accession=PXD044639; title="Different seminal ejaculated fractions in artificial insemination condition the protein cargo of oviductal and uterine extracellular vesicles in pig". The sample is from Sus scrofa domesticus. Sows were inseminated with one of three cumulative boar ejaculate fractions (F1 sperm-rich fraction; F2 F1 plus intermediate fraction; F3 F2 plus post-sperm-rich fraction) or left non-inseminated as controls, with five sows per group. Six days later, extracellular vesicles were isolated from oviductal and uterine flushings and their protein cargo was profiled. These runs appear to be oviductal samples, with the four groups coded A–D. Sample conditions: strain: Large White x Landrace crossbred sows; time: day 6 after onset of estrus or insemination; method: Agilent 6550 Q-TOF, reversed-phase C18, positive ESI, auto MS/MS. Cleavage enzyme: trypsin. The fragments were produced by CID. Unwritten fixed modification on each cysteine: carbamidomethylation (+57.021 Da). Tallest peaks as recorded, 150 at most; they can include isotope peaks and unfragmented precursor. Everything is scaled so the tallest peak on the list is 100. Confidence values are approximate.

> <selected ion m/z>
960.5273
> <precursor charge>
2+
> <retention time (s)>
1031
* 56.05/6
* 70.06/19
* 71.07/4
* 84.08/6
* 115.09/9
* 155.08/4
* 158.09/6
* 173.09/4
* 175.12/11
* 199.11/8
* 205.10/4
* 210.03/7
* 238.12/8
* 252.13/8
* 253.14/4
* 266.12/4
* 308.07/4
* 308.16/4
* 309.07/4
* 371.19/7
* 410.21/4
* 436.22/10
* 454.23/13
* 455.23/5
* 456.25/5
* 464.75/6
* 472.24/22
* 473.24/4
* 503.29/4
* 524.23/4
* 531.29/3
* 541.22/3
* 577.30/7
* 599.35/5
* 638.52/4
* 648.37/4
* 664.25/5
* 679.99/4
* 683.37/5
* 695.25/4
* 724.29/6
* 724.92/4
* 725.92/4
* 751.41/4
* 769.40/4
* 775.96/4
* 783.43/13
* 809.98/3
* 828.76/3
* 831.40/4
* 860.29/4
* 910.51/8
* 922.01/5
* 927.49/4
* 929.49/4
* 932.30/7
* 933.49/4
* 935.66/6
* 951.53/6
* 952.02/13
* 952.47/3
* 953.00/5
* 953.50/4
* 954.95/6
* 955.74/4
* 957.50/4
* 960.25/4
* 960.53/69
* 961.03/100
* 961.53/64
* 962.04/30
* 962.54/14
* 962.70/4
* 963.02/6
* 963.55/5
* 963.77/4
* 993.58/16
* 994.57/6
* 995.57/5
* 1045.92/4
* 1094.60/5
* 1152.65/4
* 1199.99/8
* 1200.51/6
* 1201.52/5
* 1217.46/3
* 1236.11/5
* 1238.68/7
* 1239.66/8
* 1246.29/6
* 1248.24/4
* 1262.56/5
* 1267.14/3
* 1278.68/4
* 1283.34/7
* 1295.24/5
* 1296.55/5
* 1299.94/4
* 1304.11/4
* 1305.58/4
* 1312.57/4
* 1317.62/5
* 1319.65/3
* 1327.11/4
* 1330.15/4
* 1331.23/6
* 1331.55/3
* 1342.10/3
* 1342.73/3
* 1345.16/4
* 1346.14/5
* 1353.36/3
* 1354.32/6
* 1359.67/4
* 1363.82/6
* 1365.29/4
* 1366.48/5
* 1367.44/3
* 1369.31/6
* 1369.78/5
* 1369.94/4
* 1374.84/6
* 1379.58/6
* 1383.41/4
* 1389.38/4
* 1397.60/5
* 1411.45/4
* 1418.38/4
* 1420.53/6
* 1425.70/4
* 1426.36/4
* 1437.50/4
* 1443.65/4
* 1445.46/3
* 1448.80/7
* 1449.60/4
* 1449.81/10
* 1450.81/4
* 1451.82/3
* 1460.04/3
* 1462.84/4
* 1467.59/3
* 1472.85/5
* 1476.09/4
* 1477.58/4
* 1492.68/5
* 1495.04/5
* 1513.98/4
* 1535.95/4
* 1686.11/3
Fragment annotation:
- y1 +R, 175.12
- y5, 599.35
- y7 +PS, 783.43
- y9 +PL, 993.58
- y10 +T, 1094.60
- y12 +SG, 1238.68
- y14 +PL, 1448.80
- y14^2, 724.92
- b2 +TP, 199.11
- b4 +AT, 371.19
- b5 +T, 472.24
- b8 +PLS, 769.40
- b10 +GT, 927.49
- y1-NH3, 158.09
- b3-H2O, 252.13
- b5-H2O, 454.23
- b8-H2O, 751.41
- p-H2O^2, 951.53
- p-NH3^2, 952.02
- p^2, 960.53
- internal PLSGT, 456.25
- imm P, 70.06
- imm P+i, 71.07
- b5-H2O+i, 455.23
- b5+i, 473.24
- p^2+i, 961.03
- p^2+2i, 961.53
- p^2+3i, 962.04
- y14+i, 1449.81
- y14+2i, 1450.81
- y14+3i, 1451.82
Plausible peptides:
* TPATTPLSGTPLPSPVVER - secure
Modified residues: none
Elemental formula: C85H142N22O28
Theoretical neutral mass: 1919.0364 Da
Error: +1.9 ppm
Bonds covered: 10 of 18
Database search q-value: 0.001
Measured neutral mass: 1919.040 Da
Order not fixed by the main ion series: T1-P2, A3-T4, P6-L7, P11-L12, P13-S14, P15-E18